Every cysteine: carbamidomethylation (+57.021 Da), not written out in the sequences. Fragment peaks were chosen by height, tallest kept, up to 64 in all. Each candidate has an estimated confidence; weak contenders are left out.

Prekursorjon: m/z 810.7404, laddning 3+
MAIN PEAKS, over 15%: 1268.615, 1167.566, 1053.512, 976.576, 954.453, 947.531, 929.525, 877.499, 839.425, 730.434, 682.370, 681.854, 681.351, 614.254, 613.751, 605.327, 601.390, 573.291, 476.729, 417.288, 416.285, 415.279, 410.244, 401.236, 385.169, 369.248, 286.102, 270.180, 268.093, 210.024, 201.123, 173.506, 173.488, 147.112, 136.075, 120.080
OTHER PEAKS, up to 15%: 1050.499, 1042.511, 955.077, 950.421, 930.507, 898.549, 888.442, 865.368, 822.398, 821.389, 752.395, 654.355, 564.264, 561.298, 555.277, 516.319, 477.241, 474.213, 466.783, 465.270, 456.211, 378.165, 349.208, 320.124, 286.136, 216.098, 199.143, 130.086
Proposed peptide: DSTVAVVVYDITNVN[+0.9840]SFQQTTK
ID confidence: secure, 99%
Mods: deamidation on N15; Chemical formula: C106H168N26O39; Calculated monoisotopic mass: 2429.1962 Da; Mass error: +1.3 ppm; Explained intensity: 37%; Cleavages seen: 11 of 21; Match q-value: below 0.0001; Protein: Ras-related protein Rab-6A (Rab6a, P35279); Taxon: Mus musculus; Neutral mass: 2429.199 Da; Order taken from the database: D1-A5, V7-I11
Peak identities: 120.080 F immonium, 130.086 y1-17, 136.075 Y immonium, 147.112 y1, 270.180 VAV internal, 286.102 b3-18, 349.208 y3, 369.248 VAVV internal, 378.165 VYD internal, 385.169 b4-18, 456.211 b5-18, 474.213 b5, 555.277 b6-18, 573.291 b6, 605.327 y5, 654.355 b7-18, 752.395 y6, 821.389 y14-18^2, 822.398 y7-17, 839.425 y7, 954.453 y8, 1053.512 y9, 1167.566 y10, 1268.615 y11

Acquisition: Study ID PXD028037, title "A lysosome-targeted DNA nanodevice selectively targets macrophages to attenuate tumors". The sample originates from Mus musculus. Protease: trypsin. Spectra were recorded on Orbitrap Fusion Lumos using HCD fragmentation.